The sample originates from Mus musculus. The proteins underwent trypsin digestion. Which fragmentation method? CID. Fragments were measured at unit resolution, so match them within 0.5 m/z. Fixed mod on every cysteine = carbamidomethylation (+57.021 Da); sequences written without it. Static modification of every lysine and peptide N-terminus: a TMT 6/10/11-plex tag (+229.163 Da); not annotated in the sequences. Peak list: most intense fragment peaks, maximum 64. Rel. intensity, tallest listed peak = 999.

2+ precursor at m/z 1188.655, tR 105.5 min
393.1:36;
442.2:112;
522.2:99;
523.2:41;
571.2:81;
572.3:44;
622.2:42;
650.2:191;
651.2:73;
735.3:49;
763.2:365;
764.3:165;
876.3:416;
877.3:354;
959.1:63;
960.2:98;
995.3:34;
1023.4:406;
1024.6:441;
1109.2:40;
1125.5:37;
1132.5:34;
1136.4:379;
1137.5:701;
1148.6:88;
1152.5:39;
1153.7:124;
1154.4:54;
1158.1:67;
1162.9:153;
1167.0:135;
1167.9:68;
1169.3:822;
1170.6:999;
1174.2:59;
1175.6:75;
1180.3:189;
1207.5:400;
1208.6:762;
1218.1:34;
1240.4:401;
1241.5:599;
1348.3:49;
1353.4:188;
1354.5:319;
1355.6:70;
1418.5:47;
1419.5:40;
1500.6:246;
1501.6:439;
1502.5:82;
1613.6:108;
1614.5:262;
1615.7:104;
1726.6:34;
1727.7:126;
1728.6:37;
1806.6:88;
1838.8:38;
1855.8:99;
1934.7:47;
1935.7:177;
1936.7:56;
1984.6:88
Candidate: YEQLLFLAPLGTTEEPLGR
Confidence: almost certain, 99%
Modified residues: only the fixed ones
Calculated mass: 2375.2940 Da
Bonds covered: 10 of 18
Precursor neutral mass: 2375.295 Da
Labelled peaks: [(442.2, "y4"), (571.2, "y5"), (1169.3, "y11"), (1240.4, "y12"), (1353.4, "y13"), (1500.6, "y14"), (1613.6, "y15"), (1726.6, "y16"), (393.1, "b1"), (522.2, "b2"), (650.2, "b3"), (763.2, "b4"), (876.3, "b5"), (1023.4, "b6"), (1136.4, "b7"), (1207.5, "b8"), (1152.5, "y11-17"), (622.2, "a3"), (735.3, "a4"), (995.3, "a6"), (1180.3, "parent-17^2"), (523.2, "b2+i"), (651.2, "b3+i"), (764.3, "b4+i")]